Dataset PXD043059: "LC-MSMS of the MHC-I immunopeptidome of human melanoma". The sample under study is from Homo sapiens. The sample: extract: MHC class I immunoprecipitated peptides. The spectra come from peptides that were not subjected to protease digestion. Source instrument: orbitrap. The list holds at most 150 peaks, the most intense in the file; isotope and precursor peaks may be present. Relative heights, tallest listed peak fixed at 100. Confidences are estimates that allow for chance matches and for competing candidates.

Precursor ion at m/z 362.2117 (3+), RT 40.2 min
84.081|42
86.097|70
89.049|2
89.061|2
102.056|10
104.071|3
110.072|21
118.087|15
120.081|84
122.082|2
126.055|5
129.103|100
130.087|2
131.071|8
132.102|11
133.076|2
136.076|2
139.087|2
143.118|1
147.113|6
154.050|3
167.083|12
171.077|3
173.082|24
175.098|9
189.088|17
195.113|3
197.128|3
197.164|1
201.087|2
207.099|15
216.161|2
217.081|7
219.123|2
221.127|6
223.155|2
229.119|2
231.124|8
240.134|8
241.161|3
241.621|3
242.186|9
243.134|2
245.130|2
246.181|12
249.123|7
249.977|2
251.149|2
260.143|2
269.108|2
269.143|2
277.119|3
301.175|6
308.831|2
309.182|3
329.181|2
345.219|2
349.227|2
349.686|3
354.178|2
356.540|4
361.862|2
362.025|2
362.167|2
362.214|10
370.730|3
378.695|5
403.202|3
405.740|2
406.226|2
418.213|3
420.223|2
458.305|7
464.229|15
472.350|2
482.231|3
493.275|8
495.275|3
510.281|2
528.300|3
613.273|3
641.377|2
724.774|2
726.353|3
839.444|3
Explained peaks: y1 = 118.087; y2 = 246.181; y4 = 472.350; y6++ = 370.730; b2 = 217.081; b4 = 482.231; b4++ = 241.621; b5 = 613.273; b6 = 726.353; b7 = 839.444; b7++ = 420.223; b4-H2O = 464.229; a2 = 189.088; precursor-NH3+++ = 356.540; precursor+++ = 362.214; int(HMLL) = 495.275; immonium K-NH3 = 84.081; immonium L/I = 86.097; immonium E = 102.056; immonium H = 110.072
Call: SEKHMLLKV (0.99)
Mass error: +2.0 ppm | Share of listed intensity explained: 36% | Precursor neutral mass: 1083.613 Da